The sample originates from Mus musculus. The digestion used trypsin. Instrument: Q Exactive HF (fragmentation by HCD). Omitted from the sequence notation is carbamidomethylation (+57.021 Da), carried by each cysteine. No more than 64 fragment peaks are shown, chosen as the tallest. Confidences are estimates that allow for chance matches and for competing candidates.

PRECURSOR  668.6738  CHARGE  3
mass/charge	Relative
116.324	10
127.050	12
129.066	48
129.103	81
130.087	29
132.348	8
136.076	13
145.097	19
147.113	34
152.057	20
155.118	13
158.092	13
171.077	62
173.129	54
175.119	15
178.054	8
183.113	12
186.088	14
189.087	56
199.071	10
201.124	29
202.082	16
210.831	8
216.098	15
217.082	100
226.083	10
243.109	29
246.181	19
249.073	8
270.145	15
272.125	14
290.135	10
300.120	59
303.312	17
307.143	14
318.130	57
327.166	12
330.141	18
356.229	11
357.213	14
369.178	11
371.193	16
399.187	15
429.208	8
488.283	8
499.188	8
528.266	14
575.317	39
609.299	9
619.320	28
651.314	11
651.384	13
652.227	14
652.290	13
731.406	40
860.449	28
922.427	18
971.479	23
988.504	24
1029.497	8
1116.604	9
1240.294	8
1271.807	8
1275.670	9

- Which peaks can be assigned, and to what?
  147.113,y(1) +K
246.181,y(2) +V
488.283,y(4) +NQ
575.317,y(5) +S
731.406,y(7) +GV
860.449,y(8) +E
988.504,y(9) +Q
1116.604,y(10) +K
217.082,b(2) +TD
318.130,b(3) +T
129.103,y(1)-H2O
130.087,y(1)-NH3
356.229,y(3)-H2O
357.213,y(3)-NH3
971.479,y(9)-NH3
199.071,b(2)-H2O
300.120,b(3)-H2O
399.187,b(4)-H2O
189.087,a(2)
290.135,a(3)
158.092,internal AN-CO
173.129,internal TV-CO
183.113,internal TV-H2O
186.088,internal AN
201.124,internal TV
202.082,internal SN
243.109,internal NQ
330.141,internal SNQ
429.208,internal VSNQ

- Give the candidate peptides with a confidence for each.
    TDTVANQGTKQEGVSNQVK | 0.99

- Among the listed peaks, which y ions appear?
  y1, y2, y4, y5, y7, y8, y9 and y10.